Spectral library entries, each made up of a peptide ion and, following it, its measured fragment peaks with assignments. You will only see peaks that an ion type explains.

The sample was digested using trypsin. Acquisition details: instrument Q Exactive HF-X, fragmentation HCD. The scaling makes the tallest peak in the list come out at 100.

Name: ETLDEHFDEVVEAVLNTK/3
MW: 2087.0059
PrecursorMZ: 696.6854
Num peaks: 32
102.057 27 a1
201.126 16 internal-LD-CO
203.105 10 a2
213.090 11 b2-H2O
229.121 27 internal-LD
231.101 10 b2
248.163 16 y2
300.159 13 internal-VEA
345.181 8 y3-NH3
362.207 37 y3
437.260 5 y8++
458.269 5 y4-NH3
475.293 51 y4
529.208 7 internal-DEHF
558.734 6 b9++
574.363 38 y5
608.271 8 b10++
645.400 78 y6
707.308 8 b6-H2O
756.433 18 y7-H2O
774.444 100 y7
854.381 7 b7-H2O
873.519 42 y8
929.476 10 y16++
969.403 17 b8-H2O
987.424 7 b8
1098.451 60 b9-H2O
1116.459 36 b9
1197.520 41 b10-H2O
1215.532 38 b10
1296.581 5 b11-H2O
1314.590 6 b11
Confidence in the match: 99%

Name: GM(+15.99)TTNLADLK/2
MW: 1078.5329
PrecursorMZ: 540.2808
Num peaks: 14
129.104 72 y1-H2O
130.088 37 y1-NH3
141.068 27 b2-CH4SO
147.115 72 y1
205.067 73 b2
260.200 100 y2
375.231 31 y3
446.269 33 y4
508.281 32 precursor-CH4SO++
559.354 23 y5
673.397 34 y6
774.447 59 y7
857.486 16 y8-H2O
875.494 96 y8
Confidence in the match: 99%

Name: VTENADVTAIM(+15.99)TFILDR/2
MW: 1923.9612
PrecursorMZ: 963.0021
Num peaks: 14
120.082 72 immonium F
175.121 49 y1
183.115 23 b2-H2O
201.126 31 b2
403.234 25 y3
515.251 26 b5
630.278 25 b6
911.473 38 y7
960.558 21 y8-CH4SO
1024.568 43 y8
1095.599 65 y9
1132.654 44 y10-CH4SO
1196.647 100 y10
1410.744 39 y12
Confidence in the match: 99%

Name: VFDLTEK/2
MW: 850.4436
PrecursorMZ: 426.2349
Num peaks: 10
120.082 100 immonium F
129.104 4 y1-H2O
147.115 4 y1
219.152 11 a2
276.159 2 y2
377.207 4 y3
490.293 3 y4
587.312 5 y5-H2O
605.321 10 y5
752.391 10 y6
Confidence in the match: 99%